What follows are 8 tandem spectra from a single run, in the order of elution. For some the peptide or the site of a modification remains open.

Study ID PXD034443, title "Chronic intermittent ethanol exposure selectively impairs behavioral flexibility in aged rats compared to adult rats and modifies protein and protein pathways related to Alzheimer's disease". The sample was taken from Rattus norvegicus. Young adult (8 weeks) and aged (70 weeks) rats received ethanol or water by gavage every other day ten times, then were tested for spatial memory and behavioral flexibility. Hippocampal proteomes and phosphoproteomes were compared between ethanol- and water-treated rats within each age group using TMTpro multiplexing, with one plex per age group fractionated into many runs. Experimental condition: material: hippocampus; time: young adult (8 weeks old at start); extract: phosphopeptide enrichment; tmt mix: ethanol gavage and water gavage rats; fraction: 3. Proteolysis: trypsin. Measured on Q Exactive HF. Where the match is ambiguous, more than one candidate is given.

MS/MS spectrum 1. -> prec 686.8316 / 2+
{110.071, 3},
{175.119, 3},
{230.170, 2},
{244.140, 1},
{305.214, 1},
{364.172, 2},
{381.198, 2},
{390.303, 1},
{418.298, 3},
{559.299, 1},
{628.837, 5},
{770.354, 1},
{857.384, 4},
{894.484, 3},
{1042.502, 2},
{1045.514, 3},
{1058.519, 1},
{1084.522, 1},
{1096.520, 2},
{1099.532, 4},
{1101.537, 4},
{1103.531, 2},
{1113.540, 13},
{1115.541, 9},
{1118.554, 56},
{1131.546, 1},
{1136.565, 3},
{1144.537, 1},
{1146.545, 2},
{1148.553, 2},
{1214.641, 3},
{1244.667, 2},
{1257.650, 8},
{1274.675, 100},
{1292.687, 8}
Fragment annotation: 110.071: H immonium | 175.119: y1 | 244.140: y2-H3PO4 | 305.214: intact tag | 381.198: y3-H3PO4 | 390.303: a1 | 418.298: b1 | 770.354: y7-H3PO4 | 857.384: y8-H3PO4 | 894.484: b6
Best hit: [+304.2071]-LSSSSQHS[+79.9663]R
Assignment confidence: 90%
From protein: Voltage-dependent L-type calcium channel subunit beta-4 (Cacnb4, D4A055)
Location: 473-481
Species: Rattus norvegicus
Measured neutral mass: 1371.649 Da

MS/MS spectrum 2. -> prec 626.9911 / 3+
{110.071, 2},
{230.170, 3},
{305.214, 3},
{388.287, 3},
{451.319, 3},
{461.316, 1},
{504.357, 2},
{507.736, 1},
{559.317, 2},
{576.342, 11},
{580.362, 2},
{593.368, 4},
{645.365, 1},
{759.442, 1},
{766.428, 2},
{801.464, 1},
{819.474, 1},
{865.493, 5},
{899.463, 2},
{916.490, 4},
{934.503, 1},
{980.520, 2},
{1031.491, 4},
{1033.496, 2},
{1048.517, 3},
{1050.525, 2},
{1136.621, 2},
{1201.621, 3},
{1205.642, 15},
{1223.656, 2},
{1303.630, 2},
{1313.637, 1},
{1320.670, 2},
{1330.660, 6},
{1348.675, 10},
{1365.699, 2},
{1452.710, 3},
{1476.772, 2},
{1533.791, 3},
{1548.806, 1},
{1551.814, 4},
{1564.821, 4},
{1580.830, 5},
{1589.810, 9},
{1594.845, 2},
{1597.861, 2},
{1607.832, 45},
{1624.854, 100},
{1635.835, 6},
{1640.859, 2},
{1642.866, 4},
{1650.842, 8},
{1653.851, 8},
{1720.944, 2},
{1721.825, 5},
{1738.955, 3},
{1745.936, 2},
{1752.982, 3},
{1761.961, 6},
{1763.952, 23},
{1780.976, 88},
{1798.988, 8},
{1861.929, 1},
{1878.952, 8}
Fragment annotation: 305.214: intact tag | 451.319: y1 | 461.316: b1 | 507.736: b5²⁺ | 559.317: b2-NH3 | 576.342: b2 | 580.362: y2 | 645.365: b3-H3PO4 | 766.428: y4 | 801.464: b4-H3PO4 | 865.493: y5 | 916.490: b5-H3PO4 | 980.520: y6 | 1136.621: y7 | 1201.621: b8-H3PO4 | 1205.642: y8-H3PO4 | 1303.630: y8 | 1320.670: y9-H3PO4 | 1330.660: b9-H3PO4 | 1878.952: precursor
Best hit: [+304.2071]-RDS[+79.9663]RDVGEEK[+304.2071]
Assignment confidence: 90%
From protein: Ankyrin 1 (Ank1, A0A8I5ZJ94)
Location: 873-882
Species: Rattus norvegicus
Measured neutral mass: 1877.951 Da

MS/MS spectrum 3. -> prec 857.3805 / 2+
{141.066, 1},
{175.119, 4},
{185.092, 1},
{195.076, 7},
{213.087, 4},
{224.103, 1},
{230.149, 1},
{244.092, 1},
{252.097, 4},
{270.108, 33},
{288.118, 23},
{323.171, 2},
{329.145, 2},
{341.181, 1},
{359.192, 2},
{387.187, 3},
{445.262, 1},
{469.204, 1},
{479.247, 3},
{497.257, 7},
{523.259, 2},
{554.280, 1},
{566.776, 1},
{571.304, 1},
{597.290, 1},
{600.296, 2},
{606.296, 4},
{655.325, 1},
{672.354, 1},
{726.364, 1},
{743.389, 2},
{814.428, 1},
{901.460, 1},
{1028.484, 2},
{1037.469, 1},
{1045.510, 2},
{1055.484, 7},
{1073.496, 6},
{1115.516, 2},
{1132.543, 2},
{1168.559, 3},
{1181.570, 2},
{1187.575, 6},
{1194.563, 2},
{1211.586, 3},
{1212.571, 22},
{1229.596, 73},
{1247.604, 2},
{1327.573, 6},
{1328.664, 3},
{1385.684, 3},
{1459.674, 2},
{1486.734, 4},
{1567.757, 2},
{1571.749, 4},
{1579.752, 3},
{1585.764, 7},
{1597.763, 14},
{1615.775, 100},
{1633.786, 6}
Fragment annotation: 175.119: y1 | 185.092: PS internal | 213.087: b2-H2O | 270.108: b3-H2O | 288.118: b3 | 329.145: PSGS internal | 341.181: GVPS internal | 359.192: a4 | 387.187: b4 | 445.262: y3 | 523.259: y11-H3PO4²⁺ | 566.776: y12-H3PO4²⁺ | 571.304: y5-H3PO4 | 672.354: y6-H3PO4 | 743.389: y7-H3PO4 | 814.428: y8-H3PO4 | 901.460: y9-H3PO4 | 1045.510: y11-H3PO4 | 1132.543: y12-H3PO4 | 1229.596: y13-H3PO4 | 1327.573: y13 | 1328.664: y14-H3PO4 | 1385.684: y15-H3PO4 | 1486.734: y16-H3PO4
Best hit: [+42.0106]-STGVPSGSSAATGS[+79.9663]NRR
Assignment confidence: 90%
Close rivals: [+42.0106]-STGVPSGSSAAT[+79.9663]GSNRR 10%
From protein: Vesicle-associated membrane protein 3 (Vamp3, P63025)
Location: 2-18
Species: Rattus norvegicus
Measured neutral mass: 1712.746 Da

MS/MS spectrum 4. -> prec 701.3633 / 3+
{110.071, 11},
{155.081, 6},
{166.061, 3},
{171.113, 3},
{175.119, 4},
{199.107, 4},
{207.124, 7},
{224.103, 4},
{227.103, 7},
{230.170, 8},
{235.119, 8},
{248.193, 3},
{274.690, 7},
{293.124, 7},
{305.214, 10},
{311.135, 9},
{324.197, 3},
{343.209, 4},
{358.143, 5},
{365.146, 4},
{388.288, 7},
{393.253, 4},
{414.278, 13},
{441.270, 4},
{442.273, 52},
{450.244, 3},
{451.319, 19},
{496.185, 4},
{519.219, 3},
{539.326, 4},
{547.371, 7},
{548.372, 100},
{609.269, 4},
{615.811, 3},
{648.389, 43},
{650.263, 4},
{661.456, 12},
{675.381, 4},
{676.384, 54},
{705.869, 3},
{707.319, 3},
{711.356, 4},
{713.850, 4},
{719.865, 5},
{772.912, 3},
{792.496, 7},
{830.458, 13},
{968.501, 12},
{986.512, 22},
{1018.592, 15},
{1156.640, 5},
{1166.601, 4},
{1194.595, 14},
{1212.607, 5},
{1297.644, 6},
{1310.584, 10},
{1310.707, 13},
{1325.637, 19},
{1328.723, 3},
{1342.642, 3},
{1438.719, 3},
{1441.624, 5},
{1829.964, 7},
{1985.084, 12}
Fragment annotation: 110.071: H immonium | 155.081: PG internal | 199.107: PE-CO internal | 207.124: PH-CO internal | 227.103: PE internal | 235.119: PH internal | 274.690: y2²⁺ | 305.214: intact tag | 358.143: PEM internal | 414.278: a1 | 442.273: b1 | 450.244: b6-H3PO4²⁺ | 451.319: y1 | 539.326: b2 | 548.372: y2 | 648.389: a3 | 661.456: y3 | 676.384: b3 | 713.850: y10²⁺ | 792.496: y4 | 830.458: b5 | 986.512: b7-H3PO4 | 1018.592: y6 | 1212.607: b9-H3PO4 | 1310.584: b9 | 1328.723: y10-H3PO4 | 1441.624: b10
Best hit: [+304.2071]-HPHPGS[+79.9663]SPEMLPK[+304.2071]
Assignment confidence: 60%
Close rivals: [+304.2071]-HPHPGSS[+79.9663]PEMLPK[+304.2071] 40%
From protein: Coiled-coil domain containing 85A (Ccdc85a, A0ABK0LS67)
Location: 290-302
Species: Rattus norvegicus
Measured neutral mass: 2101.068 Da

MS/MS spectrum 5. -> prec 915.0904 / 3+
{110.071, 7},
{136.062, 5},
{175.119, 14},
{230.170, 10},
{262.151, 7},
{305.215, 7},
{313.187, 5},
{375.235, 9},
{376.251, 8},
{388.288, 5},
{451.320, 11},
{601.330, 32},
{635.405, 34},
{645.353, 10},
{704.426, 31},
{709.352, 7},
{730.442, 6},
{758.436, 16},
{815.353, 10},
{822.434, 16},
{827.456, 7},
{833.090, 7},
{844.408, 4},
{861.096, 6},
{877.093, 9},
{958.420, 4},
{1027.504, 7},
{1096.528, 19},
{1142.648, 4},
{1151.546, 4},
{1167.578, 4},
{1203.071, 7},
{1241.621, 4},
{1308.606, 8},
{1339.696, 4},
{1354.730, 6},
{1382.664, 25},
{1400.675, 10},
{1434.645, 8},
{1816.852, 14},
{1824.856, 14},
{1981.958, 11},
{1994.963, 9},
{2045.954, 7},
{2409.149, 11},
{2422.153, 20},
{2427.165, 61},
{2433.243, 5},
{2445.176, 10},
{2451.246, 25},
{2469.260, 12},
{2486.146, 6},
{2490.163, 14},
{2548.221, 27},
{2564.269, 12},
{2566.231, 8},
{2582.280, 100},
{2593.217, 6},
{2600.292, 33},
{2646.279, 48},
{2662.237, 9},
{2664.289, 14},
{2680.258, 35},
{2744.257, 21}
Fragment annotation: 175.119: y1 | 262.151: y2 | 305.215: intact tag | 375.235: y3 | 376.251: b1 | 601.330: y5 | 645.353: b4-CH4SO | 709.352: b4 | 758.436: b5-CH4SO | 822.434: b5 | 1167.578: y10-H3PO4 | 1382.664: y12-H3PO4
Best hit: [+304.2071]-AM[+15.9949]EGIPTQDSQPEDRS[+79.9663]PELSR
Assignment confidence: 85%
Close rivals: none of these 15%
From protein: TRAF-type zinc finger domain-containing protein 1 (Trafd1, Q99MM4)
Location: 400-420
Species: Rattus norvegicus
Measured neutral mass: 2742.249 Da

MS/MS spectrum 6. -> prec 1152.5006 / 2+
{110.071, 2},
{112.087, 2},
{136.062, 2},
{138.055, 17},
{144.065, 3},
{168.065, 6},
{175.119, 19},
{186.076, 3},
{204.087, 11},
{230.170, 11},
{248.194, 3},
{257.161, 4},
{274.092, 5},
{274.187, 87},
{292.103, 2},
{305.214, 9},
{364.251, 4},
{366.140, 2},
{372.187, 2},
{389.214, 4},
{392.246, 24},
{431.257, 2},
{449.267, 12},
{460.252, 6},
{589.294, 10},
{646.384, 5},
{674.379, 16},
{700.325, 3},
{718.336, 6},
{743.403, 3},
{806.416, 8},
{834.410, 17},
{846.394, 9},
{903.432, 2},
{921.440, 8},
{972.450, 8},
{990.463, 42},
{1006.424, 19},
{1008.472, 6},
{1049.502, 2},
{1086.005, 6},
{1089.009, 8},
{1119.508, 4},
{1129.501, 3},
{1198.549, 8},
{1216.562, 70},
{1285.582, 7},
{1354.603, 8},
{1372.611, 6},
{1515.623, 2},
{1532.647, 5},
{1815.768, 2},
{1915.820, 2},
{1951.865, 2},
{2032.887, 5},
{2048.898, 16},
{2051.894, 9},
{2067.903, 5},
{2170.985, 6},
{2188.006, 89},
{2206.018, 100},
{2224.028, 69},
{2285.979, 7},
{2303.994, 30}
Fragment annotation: 112.087: R-NH3 immonium | 175.119: y1 | 257.161: y2-NH3 | 274.187: y2 | 305.214: intact tag | 364.251: a1 | 372.187: y3-NH3 | 389.214: y3 | 392.246: b1 | 431.257: b2-H2O | 449.267: b2 | 460.252: y4 | 589.294: y5 | 646.384: a4 | 674.379: b4 | 700.325: y6-H2O | 718.336: y6 | 806.416: a5 | 834.410: b5 | 846.394: y7 | 903.432: b6-H2O | 921.440: b6 | 990.463: b7-H3PO4 | 1006.424: y8 | 1119.508: y9 | 1198.549: y10-H2O | 1216.562: y10 | 1285.582: y11-H3PO4 | 1372.611: y12-H3PO4 | 1532.647: y13-H3PO4 | 2303.994: precursor
Best hit: [+304.2071]-SGPQC[+57.0215]SS[+79.9663]PIC[+57.0215]QEEADVR
Assignment confidence: 99%
From protein: Palmdelphin (Palmd, Q4KM62)
Location: 380-396
Species: Rattus norvegicus
Measured neutral mass: 2302.987 Da

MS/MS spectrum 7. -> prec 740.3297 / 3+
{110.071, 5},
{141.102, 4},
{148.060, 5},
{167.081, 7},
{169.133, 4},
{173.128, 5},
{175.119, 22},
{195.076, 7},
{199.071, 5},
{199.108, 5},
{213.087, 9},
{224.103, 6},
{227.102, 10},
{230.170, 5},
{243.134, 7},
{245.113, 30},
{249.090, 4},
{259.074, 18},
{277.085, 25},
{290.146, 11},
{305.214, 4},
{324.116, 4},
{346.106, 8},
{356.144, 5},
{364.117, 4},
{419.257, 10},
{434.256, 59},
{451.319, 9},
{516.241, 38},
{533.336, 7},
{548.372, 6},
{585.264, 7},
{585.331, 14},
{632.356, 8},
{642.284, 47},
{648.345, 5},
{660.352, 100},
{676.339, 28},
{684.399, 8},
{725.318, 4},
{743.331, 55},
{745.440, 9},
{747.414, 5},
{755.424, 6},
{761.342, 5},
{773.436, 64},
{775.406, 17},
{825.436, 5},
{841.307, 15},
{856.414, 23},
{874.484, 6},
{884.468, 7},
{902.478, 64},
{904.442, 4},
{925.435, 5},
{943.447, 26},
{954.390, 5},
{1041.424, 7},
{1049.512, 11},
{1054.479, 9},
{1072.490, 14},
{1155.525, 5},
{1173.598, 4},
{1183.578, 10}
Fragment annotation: 175.119: y1 | 199.108: PE-CO internal | 227.102: PE internal | 243.134: EL internal | 249.090: EM[+15.9949]-CO internal | 259.074: EM[+15.9949]-H2O internal | 277.085: EM[+15.9949] internal | 290.146: y2 | 305.214: intact tag | 346.106: M[+15.9949]ES-H2O internal | 364.117: M[+15.9949]ES internal | 434.256: b1 | 516.241: y4 | 585.264: y5-H3PO4 | 632.356: a3 | 642.284: y6-H3PO4 | 660.352: b3 | 743.331: y7-H3PO4 | 745.440: a4 | 755.424: b4-H2O | 773.436: b4 | 841.307: y7 | 856.414: y8-H3PO4 | 874.484: a5 | 884.468: b5-H2O | 902.478: b5 | 943.447: y9-H3PO4 | 954.390: y8 | 1041.424: y9 | 1049.512: b6 | 1072.490: y10-H3PO4
Best hit: [+304.2071]-EPELEM[+15.9949]ESLTGS[+79.9663]PEDR
Assignment confidence: 99%
From protein: Protein bassoon (Bsn, O88778)
Location: 954-969
Species: Rattus norvegicus
Measured neutral mass: 2217.967 Da

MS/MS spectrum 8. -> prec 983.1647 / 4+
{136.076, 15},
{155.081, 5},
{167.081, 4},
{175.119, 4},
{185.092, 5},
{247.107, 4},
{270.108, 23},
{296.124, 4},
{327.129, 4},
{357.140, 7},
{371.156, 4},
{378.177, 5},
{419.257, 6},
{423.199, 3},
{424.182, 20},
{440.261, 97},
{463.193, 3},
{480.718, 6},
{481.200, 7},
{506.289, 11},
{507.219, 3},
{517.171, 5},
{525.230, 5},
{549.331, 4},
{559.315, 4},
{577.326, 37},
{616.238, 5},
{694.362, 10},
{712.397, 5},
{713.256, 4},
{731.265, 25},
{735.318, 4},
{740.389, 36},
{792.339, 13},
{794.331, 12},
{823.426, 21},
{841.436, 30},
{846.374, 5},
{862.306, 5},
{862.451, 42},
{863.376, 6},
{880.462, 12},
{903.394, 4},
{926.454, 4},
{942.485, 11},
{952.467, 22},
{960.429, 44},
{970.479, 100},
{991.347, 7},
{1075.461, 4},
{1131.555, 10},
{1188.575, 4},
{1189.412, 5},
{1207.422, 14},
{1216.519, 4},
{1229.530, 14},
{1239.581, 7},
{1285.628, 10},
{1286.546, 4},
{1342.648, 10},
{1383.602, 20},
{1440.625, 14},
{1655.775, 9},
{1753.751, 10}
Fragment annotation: 136.076: Y immonium | 155.081: PG internal | 167.081: PS-H2O internal | 175.119: y1 | 185.092: PS internal | 270.108: PGD internal | 327.129: GPGD internal | 357.140: PGDS internal | 371.156: PSEG internal | 419.257: b1 | 424.182: PGPGD internal | 440.261: y4 | 480.718: y10²⁺ | 506.289: b2 | 517.171: PGDSC[+57.0215] internal | 525.230: PSEGPG internal | 549.331: a3 | 559.315: b3-H2O | 577.326: b3 | 616.238: PGDSC[+57.0215]V internal | 694.362: y8-H3PO4 | 712.397: a4 | 735.318: y7 | 740.389: b4 | 792.339: y8 | 823.426: b5-H2O | 841.436: b5 | 862.451: y10-H3PO4 | 863.376: y9 | 942.485: a6 | 952.467: b6-H2O | 960.429: y10 | 970.479: b6 | 1075.461: y11 | 1131.555: y13-H3PO4 | 1188.575: y14-H3PO4 | 1229.530: y13 | 1239.581: b9 | 1285.628: y15-H3PO4 | 1286.546: y14 | 1342.648: y16-H3PO4 | 1383.602: y15 | 1440.625: y16 | 1655.775: y19-H3PO4 | 1753.751: y19
Best hit: [+304.2071]-NSAYTEPGDSC[+57.0215]VDMETDPSEGPGPGDPAGGGT[+79.9663]PPAR
Assignment confidence: 99%
From protein: Voltage-dependent L-type calcium channel subunit beta-1 (Cacnb1, A0A0G2K4U4)
Location: 554-589
Species: Rattus norvegicus
Measured neutral mass: 3928.630 Da